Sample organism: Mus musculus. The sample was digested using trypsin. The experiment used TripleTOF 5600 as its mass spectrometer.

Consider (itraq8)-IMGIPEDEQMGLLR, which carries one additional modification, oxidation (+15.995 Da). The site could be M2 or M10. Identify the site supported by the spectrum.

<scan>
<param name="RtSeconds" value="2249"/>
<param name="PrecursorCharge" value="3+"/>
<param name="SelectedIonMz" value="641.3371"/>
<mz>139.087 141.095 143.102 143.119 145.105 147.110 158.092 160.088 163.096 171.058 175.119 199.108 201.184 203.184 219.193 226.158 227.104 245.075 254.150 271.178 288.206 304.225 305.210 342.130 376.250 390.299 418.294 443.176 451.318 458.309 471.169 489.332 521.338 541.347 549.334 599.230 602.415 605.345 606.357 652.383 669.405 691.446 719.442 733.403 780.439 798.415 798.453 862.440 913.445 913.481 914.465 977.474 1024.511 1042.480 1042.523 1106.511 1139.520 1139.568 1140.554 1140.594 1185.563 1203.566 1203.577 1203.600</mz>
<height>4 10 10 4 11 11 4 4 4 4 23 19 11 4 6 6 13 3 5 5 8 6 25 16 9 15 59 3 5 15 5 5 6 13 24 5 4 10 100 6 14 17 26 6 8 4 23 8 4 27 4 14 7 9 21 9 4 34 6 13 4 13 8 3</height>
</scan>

The position is M10, as in (itraq8)-IMGIPEDEQM(ox)GLLR. For b2 at 549.334, b3 at 606.357 and b4 at 719.442, M10 gives a match and placement on M2 gives none.

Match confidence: 0.99
Annotated peaks: y1 175.119; y2 288.206; y4 458.309; y5 605.345; y6 733.403; y7 862.440; y8 977.474; y9 1106.511; y10 1203.566; b1 418.294; b2 549.334; b3 606.357; b4 719.442; y1-NH3 158.092; y2-NH3 271.178; y5-CH4SO 541.347; y6-CH4SO 669.405; y10-CH4SO 1139.568; y10-H2O 1185.563; a1 390.299; a2 521.338; a4 691.446; internal-PE-CO 199.108; internal-PE 227.104; internal-ED 245.075; internal-PED 342.130; internal-PEDE 471.169; internal-PEDEQ 599.230; intact tag 305.210